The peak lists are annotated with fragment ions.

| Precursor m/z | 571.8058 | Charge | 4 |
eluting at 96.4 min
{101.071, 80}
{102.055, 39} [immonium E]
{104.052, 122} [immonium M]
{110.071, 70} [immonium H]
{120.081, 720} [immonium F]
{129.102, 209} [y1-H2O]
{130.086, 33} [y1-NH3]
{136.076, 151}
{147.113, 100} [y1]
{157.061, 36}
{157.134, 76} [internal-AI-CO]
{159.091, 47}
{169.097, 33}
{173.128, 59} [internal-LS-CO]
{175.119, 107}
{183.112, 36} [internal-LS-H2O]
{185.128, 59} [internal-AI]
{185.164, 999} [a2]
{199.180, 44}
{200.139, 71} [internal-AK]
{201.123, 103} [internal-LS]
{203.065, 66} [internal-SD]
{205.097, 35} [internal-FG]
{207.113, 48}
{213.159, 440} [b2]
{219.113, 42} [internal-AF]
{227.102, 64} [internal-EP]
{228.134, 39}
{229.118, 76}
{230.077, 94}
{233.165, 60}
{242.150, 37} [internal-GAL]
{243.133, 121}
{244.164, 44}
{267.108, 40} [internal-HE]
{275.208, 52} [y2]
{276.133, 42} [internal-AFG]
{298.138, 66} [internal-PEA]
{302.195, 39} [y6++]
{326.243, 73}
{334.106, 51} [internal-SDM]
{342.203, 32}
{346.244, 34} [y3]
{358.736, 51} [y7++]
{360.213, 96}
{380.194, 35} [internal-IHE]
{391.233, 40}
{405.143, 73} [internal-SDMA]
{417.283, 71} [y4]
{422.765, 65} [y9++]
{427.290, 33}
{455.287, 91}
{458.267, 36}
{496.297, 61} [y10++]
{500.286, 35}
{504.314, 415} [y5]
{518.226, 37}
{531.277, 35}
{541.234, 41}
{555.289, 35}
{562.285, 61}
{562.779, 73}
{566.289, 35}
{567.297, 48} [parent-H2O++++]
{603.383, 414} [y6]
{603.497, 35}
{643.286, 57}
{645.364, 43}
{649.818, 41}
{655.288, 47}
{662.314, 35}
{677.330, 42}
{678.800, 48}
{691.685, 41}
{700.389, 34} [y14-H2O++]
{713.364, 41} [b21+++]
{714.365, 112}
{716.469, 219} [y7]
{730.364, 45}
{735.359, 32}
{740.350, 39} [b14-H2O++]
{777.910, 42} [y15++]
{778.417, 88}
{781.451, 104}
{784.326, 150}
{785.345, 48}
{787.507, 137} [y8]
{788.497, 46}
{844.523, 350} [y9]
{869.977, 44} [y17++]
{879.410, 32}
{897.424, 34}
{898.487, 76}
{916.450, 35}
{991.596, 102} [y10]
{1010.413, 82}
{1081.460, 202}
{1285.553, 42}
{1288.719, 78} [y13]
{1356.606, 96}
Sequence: VLSDMAIHEPEAFGALVSAAKK (0.99)
Modified residues: none | Molecular formula: C102H166N26O31S | Calculated monoisotopic mass: 2283.1933 Da | Matched intensity: 64% | Bond coverage: 14 of 21 | Precursor neutral mass: 2283.194 Da

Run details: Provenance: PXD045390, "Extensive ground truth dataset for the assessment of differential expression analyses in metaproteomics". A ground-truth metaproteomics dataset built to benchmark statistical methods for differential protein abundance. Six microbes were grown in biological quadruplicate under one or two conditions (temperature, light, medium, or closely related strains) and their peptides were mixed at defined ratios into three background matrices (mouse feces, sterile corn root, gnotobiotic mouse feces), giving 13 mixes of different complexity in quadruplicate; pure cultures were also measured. Peptides were generated by digestion with trypsin. The spectra come from Orbitrap Exploris 480, and fragmentation was by HCD.